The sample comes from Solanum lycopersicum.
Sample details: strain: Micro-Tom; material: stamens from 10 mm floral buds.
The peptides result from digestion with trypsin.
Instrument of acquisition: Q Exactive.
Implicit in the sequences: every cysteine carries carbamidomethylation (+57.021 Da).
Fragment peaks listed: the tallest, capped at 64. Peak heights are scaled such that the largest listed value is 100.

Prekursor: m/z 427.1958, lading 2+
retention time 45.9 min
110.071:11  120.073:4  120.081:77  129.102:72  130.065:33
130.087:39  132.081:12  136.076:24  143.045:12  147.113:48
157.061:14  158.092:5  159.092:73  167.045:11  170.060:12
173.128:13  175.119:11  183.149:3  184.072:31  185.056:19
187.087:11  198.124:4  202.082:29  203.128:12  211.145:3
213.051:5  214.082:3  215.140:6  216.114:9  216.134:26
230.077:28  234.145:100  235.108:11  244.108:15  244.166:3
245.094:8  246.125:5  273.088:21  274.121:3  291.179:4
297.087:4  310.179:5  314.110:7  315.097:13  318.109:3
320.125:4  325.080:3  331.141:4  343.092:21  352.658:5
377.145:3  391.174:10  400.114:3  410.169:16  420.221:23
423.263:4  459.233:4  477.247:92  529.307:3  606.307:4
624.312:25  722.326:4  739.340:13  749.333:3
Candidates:
1. NDFGWSK (prob. 99%)
Formula: C39H52N10O12 | Monoisotopic mass: 852.3766 Da | Matched intensity: 64% | Bond coverage: 6 of 6
Annotation: F immonium 120.081; y1-H2O 129.102; y1-NH3 130.087; y1 147.113; W immonium 159.092; a2 202.082; b2-NH3 213.051; int. GW-CO 216.114; y2-H2O 216.134; b2 230.077; y2 234.145; int. GW 244.108; int. WS-CO 246.125; int. WS 274.121; int. DFG 320.125; int. GWS 331.141; b3 377.145; int. FGW 391.174; y3 420.221; y4-H2O 459.233; y4 477.247; y5-H2O 606.307; y5 624.312; y6 739.340